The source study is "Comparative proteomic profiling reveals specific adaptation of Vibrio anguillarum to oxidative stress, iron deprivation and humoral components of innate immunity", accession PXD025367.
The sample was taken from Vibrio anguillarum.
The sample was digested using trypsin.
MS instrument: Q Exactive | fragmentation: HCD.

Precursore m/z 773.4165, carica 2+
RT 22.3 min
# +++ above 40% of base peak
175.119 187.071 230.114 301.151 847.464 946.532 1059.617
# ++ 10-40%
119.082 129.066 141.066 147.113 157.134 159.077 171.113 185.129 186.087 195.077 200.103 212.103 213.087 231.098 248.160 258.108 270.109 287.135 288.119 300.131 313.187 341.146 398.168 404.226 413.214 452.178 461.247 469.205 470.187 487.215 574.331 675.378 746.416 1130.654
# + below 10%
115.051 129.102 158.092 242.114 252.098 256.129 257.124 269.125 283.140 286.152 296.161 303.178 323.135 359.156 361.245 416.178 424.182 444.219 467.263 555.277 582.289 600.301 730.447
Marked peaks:
157.134	int. AI-CO
158.092	y1-NH3
159.077	a2
171.113	int. LG
175.119	y1
185.129	int. AI
187.071	b2
200.103	int. QA
212.103	int. TQ-H2O
213.087	int. ET-H2O
230.114	int. TQ
231.098	int. ET
269.125	int. GTQ-H2O
270.109	b3-H2O
283.140	int. TQA-H2O
286.152	y2-NH3
287.135	int. GTQ
288.119	b3
301.151	int. TQA
303.178	y2
313.187	int. QAI
341.146	int. ETQ-H2O
359.156	int. ETQ
398.168	b4-H2O
404.226	y3
416.178	b4
444.219	y4-NH3
461.247	y4
469.205	b5-H2O
470.187	b5-NH3
487.215	b5
574.331	y5
582.289	b6-H2O
600.301	b6
675.378	y6
746.416	y7
847.464	y8
946.532	y9
1059.617	y10
1130.654	y11
Best match: GETQAIVTATLGTQR
Chance of being right: 99%
Modifications: none
Calculated mass: 1544.8158 Da
Share of listed intensity explained: 77%
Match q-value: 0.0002
Source protein: Polyribonucleotide nucleotidyltransferase (pnp, A0ABR9Z6Z0)
Neutral mass: 1544.818 Da
Order not shown by the fragments: G1-E2